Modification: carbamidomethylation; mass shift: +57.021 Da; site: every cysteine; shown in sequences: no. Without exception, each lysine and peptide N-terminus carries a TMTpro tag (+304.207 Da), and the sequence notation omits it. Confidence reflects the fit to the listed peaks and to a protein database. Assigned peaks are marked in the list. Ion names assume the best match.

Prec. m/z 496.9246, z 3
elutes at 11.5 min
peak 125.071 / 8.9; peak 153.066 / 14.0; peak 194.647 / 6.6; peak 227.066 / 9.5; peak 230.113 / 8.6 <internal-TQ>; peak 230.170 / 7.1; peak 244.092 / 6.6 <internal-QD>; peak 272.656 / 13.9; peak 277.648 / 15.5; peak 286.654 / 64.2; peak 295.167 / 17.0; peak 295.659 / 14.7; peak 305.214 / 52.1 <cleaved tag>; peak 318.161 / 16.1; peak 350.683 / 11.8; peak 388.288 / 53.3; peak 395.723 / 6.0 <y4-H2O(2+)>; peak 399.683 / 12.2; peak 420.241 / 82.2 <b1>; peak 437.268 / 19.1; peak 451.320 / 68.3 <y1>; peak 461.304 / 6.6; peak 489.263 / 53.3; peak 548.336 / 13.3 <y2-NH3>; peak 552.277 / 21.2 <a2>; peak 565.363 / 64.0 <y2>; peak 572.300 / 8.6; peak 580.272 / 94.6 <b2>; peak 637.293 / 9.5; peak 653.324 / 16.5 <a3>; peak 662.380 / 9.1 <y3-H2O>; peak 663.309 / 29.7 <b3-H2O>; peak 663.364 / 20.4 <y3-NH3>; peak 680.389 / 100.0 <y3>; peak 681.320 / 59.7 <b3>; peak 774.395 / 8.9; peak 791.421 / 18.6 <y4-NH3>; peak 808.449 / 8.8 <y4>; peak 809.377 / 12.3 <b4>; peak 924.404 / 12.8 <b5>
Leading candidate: DCTQDNK
Confidence: 99%
Modified residues: only the fixed ones
Precursor mass error: -1.1 ppm
Backbone bonds with an ion: 6 of 6
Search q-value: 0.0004
Protein match: Protein-tyrosine kinase 2-beta (Ptk2b, Q9QVP9)
Protein positions: 462-468
Organism: Mus musculus
Precursor neutral mass: 1487.752 Da
Stretches of unproven order: none

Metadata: The sample originates from Mus musculus. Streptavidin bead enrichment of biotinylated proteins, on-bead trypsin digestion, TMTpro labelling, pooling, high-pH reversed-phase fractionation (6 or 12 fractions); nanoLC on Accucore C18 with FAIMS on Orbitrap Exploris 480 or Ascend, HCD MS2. The sample: extract: streptavidin-enriched biotinylated proteins; fraction: fraction 1. enzyme=trypsin. MS2 fragmentation method: HCD.